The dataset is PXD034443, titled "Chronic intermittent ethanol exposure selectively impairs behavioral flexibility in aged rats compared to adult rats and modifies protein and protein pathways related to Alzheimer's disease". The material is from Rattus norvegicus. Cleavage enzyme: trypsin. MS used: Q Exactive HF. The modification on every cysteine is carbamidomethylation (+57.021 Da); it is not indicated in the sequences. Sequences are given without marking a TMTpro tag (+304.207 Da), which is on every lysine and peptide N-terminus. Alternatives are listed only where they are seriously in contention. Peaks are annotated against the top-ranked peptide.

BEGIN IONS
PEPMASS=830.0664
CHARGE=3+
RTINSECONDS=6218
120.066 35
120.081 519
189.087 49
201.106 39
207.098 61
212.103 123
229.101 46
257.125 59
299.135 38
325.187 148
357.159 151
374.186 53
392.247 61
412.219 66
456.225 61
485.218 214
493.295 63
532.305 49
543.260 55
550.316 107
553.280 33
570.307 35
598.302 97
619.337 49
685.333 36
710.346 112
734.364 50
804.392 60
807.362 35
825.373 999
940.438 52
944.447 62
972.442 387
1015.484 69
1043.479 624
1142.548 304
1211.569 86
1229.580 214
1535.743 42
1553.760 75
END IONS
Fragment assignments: y1+ 120.07, imm(F) 120.08, y2-H2O+ 189.09, int(MP-CO) 201.11, y2+ 207.10, int(PN) 212.10, int(MP) 229.10, int(QQ) 257.13, int(SPN) 299.14, int(PNL) 325.19, int(PMQ) 357.16, b1+ 392.25, int(SPNL) 412.22, int(PNLM) 456.23, int(PMQQ) 485.22, b2+ 493.30, b3-H2O+ 532.31, b3+ 550.32, int(PNLMP) 553.28, int(PMQQI) 598.30, int(PMQQIS) 685.33, b4+ 710.35, y7+ 804.39, b5-H2O+ 807.36, b5+ 825.37, a6+ 944.45, b6+ 972.44, a7+ 1015.48, b7+ 1043.48, b8+ 1142.55, b9-H2O+ 1211.57, b9+ 1229.58, b12-H2O+ 1535.74, b12+ 1553.76
Potential peptides: {"STGCDFAVSPNLMPMQQIST": "firm"}
Share of listed intensity explained: 95%
Backbone bonds with an ion: 13 of 19
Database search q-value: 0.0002
Protein's organism: Rattus norvegicus